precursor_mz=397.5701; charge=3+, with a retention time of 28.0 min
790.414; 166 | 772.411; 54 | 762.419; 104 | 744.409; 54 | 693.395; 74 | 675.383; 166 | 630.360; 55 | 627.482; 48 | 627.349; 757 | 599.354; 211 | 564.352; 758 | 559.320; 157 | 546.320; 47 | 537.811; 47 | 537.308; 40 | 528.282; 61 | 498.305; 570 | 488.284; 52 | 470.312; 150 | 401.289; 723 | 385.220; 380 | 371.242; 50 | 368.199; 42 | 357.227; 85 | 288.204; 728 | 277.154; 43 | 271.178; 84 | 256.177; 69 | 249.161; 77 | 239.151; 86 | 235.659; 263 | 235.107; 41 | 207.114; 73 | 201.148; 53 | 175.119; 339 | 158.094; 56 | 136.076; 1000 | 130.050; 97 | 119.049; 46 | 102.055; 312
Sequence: VRELEYLLR
Reliability: 99%
PTMs: none
Chemical formula: C54H91N15O15
Theoretical neutral mass: 1189.6819 Da
Precursor error: +5.5 ppm
Share of listed intensity explained: 88%
Cleavages seen: 8 of 8
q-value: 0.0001
Protein: Fatty-acyl-CoA synthase (SAMN02745219_01463, A0A1M6FGX7)
Location: 95-103
Neutral mass: 1189.688 Da
Labelled peaks:
| m/z | ion |
|---|---|
| 102.055 | imm. E |
| 136.076 | imm. Y |
| 158.094 | y1-NH3 |
| 175.119 | y1 |
| 201.148 | y3^2+ |
| 239.151 | b2-NH3 |
| 249.161 | YL-CO internal |
| 256.177 | b2 |
| 271.178 | y2-NH3 |
| 277.154 | YL internal |
| 288.204 | y2 |
| 357.227 | a3 |
| 368.199 | b3-NH3 |
| 385.220 | b3 |
| 401.289 | y3 |
| 470.312 | a4 |
| 498.305 | b4 |
| 528.282 | RELE internal |
| 537.308 | y8-H2O^2+ |
| 537.811 | y8-H2O^2+ isotope |
| 546.320 | y8^2+ |
| 564.352 | y4 |
| 599.354 | a5 |
| 627.349 | b5 |
| 675.383 | y5-H2O |
| 693.395 | y5 |
| 762.419 | a6 |
| 790.414 | b6 |

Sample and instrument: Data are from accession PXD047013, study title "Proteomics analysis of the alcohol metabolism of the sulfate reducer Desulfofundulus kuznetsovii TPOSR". Taxon: Desulfofundulus sp. TPOSR. The sample: strain: TPOSR (DSM 110707); genome: GCF_011393055.1; material: cells; treatment: lactate (20 mM) as electron donor; time: mid-exponential phase. The enzyme used for digestion was trypsin. Instrument = Orbitrap Exploris 480; fragmentation = HCD.